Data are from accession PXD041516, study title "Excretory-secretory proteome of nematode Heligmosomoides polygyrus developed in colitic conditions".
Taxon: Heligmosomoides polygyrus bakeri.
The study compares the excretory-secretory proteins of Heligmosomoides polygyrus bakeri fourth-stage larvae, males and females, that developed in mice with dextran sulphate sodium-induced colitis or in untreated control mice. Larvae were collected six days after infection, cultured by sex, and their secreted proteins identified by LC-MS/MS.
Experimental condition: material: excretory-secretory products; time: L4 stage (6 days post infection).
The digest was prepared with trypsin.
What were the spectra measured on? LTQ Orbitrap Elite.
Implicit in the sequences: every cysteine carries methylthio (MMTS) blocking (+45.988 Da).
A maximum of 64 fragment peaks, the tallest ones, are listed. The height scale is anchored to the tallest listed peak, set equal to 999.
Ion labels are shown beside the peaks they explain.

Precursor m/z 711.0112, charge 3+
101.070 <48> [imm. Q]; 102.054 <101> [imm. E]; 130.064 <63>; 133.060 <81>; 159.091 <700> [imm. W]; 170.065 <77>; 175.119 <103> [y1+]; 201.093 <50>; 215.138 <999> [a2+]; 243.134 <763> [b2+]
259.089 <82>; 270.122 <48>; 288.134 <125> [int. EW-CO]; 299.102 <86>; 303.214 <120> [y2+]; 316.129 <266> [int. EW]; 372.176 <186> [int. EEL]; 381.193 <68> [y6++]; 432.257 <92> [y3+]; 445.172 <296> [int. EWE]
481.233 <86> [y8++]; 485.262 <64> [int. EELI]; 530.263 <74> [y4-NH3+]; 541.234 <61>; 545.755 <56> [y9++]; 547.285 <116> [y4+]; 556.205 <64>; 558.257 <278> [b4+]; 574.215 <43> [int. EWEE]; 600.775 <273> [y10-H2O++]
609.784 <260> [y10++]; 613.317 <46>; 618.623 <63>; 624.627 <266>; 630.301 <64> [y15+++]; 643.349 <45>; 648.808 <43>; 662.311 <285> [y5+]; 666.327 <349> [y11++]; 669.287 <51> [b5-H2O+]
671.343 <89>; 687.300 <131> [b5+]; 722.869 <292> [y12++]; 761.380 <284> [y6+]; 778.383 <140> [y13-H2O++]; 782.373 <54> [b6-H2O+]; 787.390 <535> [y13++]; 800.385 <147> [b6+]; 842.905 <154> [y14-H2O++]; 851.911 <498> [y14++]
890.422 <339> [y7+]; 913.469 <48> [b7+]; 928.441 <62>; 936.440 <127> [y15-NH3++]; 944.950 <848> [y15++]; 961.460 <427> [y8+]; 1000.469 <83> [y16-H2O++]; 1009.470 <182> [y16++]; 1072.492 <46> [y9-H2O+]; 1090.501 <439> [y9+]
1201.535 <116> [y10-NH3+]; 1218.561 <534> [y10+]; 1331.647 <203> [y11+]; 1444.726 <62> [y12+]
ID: LEWEELIQEAEVDDEKR (very high)
Modifications: none | Bonds covered: 16 of 16 | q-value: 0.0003 | Neutral mass: 2130.012 Da | Stretches of unproven order: none